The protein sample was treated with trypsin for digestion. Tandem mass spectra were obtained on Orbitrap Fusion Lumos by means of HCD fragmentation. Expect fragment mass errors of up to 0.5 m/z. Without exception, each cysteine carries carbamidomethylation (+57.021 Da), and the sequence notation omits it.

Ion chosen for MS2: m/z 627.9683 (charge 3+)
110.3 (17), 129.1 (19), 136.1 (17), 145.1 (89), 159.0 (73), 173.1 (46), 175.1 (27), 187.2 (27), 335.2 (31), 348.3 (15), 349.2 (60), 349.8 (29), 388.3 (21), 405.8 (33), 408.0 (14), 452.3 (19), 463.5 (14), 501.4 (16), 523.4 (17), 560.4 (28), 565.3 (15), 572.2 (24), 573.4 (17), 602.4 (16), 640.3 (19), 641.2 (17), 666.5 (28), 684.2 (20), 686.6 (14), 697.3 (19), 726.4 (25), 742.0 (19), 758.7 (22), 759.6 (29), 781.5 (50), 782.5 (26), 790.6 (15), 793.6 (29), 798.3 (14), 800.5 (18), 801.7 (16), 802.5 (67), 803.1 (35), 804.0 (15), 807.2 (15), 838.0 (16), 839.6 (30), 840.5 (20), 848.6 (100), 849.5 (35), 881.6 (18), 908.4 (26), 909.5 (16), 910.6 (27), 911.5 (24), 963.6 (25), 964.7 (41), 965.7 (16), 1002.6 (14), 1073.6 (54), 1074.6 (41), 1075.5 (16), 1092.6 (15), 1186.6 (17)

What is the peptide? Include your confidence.
SVDVDRNDTVDTLYNR 99%

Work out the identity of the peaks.
m/z 848.6: y14++
m/z 145.1: y2++
m/z 159.0: a2+
m/z 781.5: y6+
m/z 666.5: y5+
m/z 187.2: b2+
m/z 175.1: y1+
m/z 782.5: y6+ isotope
m/z 684.2: y11++
m/z 452.3: y3+
m/z 136.1: Y immonium
m/z 565.3: y4+
m/z 1002.6: b9+

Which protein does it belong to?
10-formyltetrahydrofolate dehydrogenase (A0A913XFX0), residues 176 to 191 (shared; other genes: 1).

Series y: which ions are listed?
y1, y2, y3, y4, y5, y6, y11 and y14.